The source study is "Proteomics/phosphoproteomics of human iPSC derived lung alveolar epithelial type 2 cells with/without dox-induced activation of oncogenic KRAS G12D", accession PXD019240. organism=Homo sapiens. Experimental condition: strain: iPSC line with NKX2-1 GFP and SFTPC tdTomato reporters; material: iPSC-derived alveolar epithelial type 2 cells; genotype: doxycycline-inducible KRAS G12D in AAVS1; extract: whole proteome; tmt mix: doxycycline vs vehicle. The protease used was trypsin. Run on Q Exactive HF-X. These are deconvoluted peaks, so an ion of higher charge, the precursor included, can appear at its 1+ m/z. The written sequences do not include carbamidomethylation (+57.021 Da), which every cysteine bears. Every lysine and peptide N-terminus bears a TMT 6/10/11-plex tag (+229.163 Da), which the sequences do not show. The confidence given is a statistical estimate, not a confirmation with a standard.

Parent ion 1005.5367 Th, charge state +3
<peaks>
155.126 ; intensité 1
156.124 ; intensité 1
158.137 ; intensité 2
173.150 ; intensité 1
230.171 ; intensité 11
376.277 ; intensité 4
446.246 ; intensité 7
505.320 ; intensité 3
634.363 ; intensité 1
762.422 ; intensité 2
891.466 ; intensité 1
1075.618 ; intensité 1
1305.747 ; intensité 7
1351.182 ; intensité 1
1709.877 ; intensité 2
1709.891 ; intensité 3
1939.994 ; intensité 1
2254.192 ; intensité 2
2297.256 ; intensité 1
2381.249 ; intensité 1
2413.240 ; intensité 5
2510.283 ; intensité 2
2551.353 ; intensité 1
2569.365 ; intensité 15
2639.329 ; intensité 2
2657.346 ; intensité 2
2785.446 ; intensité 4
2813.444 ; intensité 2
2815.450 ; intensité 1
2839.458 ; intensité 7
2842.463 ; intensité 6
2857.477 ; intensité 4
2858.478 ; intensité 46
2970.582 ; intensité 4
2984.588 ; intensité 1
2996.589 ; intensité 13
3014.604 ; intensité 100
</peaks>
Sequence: TDGSQKTESSTEGKEQEEK, probability 0.99
Modified residues: only the fixed ones
Calculated mass: 3013.5863 Da
Mass error: +0.7 ppm
Matched intensity: 62%
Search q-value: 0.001
Neutral mass: 3013.588 Da
Order not fixed by the main ion series: T1-D2, G3-Q5, T7-E8, S9-E12, G13-K14
Peak labels: y1 (376.28); y2 (505.32); y3 (634.36); y4 (762.42); y5 (891.47); y7 (1305.75); y11 (1709.89); y13 (1939.99); y14 (2297.26); y17 (2569.37); b2 (446.25); b6 (1075.62); b12 (1709.88); b16 (2381.25); b17 (2510.28); b18 (2639.33); y17-H2O (2551.35); p (3014.60); intact tag (230.17)